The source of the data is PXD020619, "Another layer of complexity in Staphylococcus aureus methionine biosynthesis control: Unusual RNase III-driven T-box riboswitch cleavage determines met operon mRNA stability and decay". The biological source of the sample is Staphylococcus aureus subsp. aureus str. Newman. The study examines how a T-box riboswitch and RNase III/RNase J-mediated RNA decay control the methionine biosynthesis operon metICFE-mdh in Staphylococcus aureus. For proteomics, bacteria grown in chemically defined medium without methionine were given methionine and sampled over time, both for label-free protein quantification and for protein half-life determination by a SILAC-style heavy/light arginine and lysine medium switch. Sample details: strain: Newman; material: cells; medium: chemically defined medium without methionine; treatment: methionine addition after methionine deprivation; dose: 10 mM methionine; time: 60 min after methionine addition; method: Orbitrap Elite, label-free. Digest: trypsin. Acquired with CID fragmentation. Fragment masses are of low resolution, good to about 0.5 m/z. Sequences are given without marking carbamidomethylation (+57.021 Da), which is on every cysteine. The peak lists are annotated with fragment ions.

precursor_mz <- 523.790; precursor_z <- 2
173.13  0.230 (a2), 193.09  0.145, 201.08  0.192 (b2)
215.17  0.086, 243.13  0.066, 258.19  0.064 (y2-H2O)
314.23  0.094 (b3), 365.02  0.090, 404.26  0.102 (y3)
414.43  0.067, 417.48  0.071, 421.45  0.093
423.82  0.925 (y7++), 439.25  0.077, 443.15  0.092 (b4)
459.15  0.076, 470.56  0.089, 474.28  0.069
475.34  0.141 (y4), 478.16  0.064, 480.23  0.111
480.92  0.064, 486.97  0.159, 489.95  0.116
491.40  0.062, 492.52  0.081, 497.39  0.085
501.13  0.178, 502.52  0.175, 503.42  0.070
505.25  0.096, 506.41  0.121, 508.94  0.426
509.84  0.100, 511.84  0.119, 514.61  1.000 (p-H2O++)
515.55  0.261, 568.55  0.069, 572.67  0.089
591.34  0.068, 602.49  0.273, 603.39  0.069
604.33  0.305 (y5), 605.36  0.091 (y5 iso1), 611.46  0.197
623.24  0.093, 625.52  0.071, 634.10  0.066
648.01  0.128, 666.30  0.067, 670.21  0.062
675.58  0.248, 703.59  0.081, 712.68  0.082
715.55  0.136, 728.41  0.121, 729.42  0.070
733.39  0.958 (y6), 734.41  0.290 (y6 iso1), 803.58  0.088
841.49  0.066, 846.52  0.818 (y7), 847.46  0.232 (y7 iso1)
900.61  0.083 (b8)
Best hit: SLIEEAKEK
Reliability: 99%
Other possibilities: n/a
Mods: none
Monoisotopic mass: 1045.5655 Da
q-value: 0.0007
Protein: Endonuclease MutS2 (mutS2, A6QG46)
Location: 568-576
Observed mass: 1045.565 Da